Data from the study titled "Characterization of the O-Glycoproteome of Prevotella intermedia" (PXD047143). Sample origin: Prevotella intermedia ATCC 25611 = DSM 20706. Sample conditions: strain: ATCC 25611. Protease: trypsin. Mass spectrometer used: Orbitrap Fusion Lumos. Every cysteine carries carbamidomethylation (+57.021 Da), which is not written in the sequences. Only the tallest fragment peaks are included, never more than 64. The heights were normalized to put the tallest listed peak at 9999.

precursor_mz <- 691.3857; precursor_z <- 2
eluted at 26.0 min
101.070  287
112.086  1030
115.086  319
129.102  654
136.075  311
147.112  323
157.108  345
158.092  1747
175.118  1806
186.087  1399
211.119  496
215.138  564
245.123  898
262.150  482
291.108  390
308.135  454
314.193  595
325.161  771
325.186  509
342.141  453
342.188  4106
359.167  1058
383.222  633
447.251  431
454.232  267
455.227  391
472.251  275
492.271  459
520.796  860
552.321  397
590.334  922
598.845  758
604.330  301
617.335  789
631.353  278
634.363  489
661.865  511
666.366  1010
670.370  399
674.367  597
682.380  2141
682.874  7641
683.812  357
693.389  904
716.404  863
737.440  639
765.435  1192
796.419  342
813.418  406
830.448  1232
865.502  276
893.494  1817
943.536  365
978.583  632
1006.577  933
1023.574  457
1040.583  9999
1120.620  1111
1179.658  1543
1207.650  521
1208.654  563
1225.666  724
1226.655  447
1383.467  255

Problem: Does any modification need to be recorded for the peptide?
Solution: None.

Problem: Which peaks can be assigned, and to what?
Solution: 175.12 y1 | 262.15 y2 | 617.34 y5 | 716.40 y6 | 830.45 y7 | 943.54 y8 | 1040.58 y9 | 520.80 y9(2+) | 598.85 y10(2+) | 634.36 y11(2+) | 186.09 b2 | 342.19 b3 | 552.32 b5 | 666.37 b6 | 765.44 b7 | 383.22 b7(2+) | 893.49 b8 | 447.25 b8(2+) | 1006.58 b9 | 1120.62 b10 | 1207.65 b11 | 604.33 b11(2+) | 157.11 y1-H2O | 245.12 y2-NH3 | 359.17 y3-NH3 | 472.25 y4-NH3 | 813.42 y7-NH3 | 1179.66 y10-NH3 | 590.33 y10-NH3(2+) | 325.16 b3-NH3 | 158.09 a2 | 314.19 a3 | 737.44 a7 | 865.50 a8 | 978.58 a9 | 682.38 parent-H2O(2+) | 682.87 parent-NH3(2+) | 325.19 int(PLN) | 101.07 imm. Q | 112.09 imm. R-NH3 | 1208.65 b11 iso1

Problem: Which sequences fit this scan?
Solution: NARPLNVQLNSR
Assignment confidence: 0.99

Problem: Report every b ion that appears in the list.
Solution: b2, b3, b5, b6, b7, b8, b9, b10 and b11.

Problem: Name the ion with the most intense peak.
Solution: Assignment for m/z 1040.583: y9, i.e. the last 9 residues (PLNVQLNSR), charge 1+.

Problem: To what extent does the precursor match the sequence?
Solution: -1.3 ppm, based on a calculated m/z of 691.3866.